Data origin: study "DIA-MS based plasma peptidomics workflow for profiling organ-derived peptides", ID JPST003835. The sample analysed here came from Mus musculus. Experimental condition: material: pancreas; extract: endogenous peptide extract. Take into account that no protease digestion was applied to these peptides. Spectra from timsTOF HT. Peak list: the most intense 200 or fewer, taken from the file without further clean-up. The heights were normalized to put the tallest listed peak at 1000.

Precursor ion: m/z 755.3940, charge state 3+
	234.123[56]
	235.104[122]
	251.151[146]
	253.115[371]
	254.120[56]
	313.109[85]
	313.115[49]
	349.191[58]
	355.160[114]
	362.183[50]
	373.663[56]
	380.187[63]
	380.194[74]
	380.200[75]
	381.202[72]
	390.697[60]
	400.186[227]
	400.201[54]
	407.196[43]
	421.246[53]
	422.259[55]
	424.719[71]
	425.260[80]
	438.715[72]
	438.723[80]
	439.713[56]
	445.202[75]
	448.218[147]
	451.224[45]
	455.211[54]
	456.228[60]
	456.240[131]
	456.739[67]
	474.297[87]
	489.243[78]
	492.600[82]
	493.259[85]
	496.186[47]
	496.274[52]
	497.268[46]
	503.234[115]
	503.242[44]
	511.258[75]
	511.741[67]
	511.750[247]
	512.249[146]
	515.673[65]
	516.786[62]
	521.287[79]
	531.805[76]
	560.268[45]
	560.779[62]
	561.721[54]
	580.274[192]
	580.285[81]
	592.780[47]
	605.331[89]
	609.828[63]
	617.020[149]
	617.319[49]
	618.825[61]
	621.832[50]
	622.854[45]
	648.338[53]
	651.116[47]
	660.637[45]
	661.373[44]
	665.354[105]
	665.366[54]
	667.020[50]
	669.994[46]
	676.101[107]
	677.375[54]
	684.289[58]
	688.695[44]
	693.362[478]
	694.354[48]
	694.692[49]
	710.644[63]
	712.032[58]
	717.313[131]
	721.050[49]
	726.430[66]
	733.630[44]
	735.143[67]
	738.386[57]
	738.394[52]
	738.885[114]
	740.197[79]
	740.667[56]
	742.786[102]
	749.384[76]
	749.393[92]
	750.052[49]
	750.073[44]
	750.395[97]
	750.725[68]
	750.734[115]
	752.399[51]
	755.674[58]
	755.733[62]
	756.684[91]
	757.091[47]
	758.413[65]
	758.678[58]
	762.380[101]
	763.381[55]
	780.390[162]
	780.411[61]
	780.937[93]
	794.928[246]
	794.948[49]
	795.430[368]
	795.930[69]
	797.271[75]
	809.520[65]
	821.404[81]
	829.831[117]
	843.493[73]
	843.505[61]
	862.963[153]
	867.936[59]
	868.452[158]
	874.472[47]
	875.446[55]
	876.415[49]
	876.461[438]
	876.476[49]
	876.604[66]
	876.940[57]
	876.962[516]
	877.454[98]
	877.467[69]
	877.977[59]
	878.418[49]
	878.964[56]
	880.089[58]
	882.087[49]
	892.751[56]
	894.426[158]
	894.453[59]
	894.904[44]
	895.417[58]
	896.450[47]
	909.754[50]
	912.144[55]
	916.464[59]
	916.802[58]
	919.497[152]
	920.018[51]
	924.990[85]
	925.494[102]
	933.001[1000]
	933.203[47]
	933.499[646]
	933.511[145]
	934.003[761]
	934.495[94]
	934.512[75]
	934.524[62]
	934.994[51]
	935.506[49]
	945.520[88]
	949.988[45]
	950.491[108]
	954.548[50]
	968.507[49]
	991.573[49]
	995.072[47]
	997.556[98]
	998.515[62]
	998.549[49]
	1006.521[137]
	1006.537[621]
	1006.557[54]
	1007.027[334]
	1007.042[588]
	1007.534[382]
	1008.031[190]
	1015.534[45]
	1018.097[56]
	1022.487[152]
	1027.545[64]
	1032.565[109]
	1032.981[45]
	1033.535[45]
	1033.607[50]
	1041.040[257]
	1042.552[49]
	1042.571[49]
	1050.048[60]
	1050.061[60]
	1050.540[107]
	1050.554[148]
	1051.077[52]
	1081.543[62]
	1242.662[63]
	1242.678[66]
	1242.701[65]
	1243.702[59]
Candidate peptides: {"IHEAEISNQPLSRLYLFSF": "99%"}
Monoisotopic mass: 2263.1637 Da
Error: -1.6 ppm
Intensity explained: 44%
Bond coverage: 17 of 18
Order taken from the database: I1-H2
Fragment annotation: [(253.12, "y2+"), (400.19, "y3+"), (945.52, "y7+"), (1032.57, "y8+"), (516.79, "y8++"), (1242.68, "y10+"), (251.15, "b2+"), (380.19, "b3+"), (451.22, "b4+"), (580.27, "b5+"), (693.36, "b6+"), (780.39, "b7+"), (390.70, "b7++"), (894.43, "b8+"), (1022.49, "b9+"), (511.75, "b9++"), (560.27, "b10++"), (738.39, "b13++"), (794.93, "b14++"), (876.46, "b15++"), (933.00, "b16++"), (1006.54, "b17++"), (1050.05, "b18++"), (235.10, "y2-H2O+"), (1015.53, "y8-NH3+"), (677.38, "y11-NH3++"), (998.52, "y17-H2O++"), (362.18, "b3-H2O+"), (762.38, "b7-H2O+"), (876.42, "b8-H2O+"), (438.72, "b8-H2O++"), (503.23, "b9-NH3++"), (867.94, "b15-NH3++"), (1041.04, "b18-H2O++"), (665.37, "a6+"), (752.40, "a7+"), (749.39, "parent-H2O+++"), (511.26, "int(YLFS)"), (254.12, "y2+ iso1"), (512.25, "b9++ iso1"), (763.38, "b7-H2O+ iso1"), (795.43, "b14++ iso1"), (795.93, "b14++ iso2"), (933.50, "b16++ iso1"), (934.00, "b16++ iso2"), (934.51, "b16++ iso3"), (1007.04, "b17++ iso1"), (1050.55, "b18++ iso1")]